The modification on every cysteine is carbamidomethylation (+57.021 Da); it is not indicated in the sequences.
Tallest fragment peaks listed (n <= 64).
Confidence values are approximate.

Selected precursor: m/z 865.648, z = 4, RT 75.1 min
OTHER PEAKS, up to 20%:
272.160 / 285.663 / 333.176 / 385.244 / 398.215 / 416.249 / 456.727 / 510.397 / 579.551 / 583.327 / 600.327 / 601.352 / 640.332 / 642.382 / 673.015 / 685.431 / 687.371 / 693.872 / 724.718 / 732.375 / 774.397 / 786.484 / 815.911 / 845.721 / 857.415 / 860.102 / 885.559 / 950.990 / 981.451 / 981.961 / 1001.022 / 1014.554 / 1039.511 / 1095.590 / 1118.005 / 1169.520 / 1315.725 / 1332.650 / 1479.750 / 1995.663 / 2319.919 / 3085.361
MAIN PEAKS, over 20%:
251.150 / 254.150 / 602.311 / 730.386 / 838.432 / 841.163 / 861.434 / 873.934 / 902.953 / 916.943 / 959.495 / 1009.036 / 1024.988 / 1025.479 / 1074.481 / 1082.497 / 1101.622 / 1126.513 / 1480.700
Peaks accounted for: 685.431 y6; 786.484 y7 +T; 885.559 y8 +V; 1101.622 y10 +SE; 1315.725 y12 +DV; 693.872 y13++ +A; 815.911 y15++ +DE; 916.943 y17++ +SD; 981.451 y18++ +E; 1024.988 y19++ +S; 1082.497 y20++ +D; 1169.520 y22++ +SS; 416.249 b4; 600.327 b6 +PS; 687.371 b7 +S; 774.397 b8 +S; 861.434 b9 +S; 981.961 y18++ 13C
Candidate sequences:
* KVTSPSSSSSSSSSDSESDDEADVSEVTPRVVSK (confidence 99%)
Modified residues: none
Monoisotopic mass: 3458.5656 Da
Share of listed intensity explained: 26%
Cleavages seen: 17 of 33
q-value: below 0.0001
Protein: Isoform 2 of NADH dehydrogenase [ubiquinone] flavoprotein 3, mitochondrial (NDUFV3, P56181-2)
Taxon: Homo sapiens
Stretches of unproven order: K1-S4, P5-S6, S18-D19, D20-E21, D23-V24, S25-E26, P29-K34

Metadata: Species in the dataset: Homo sapiens and Mus musculus. Digestion of the proteins employed trypsin. Which instrument? Q Exactive.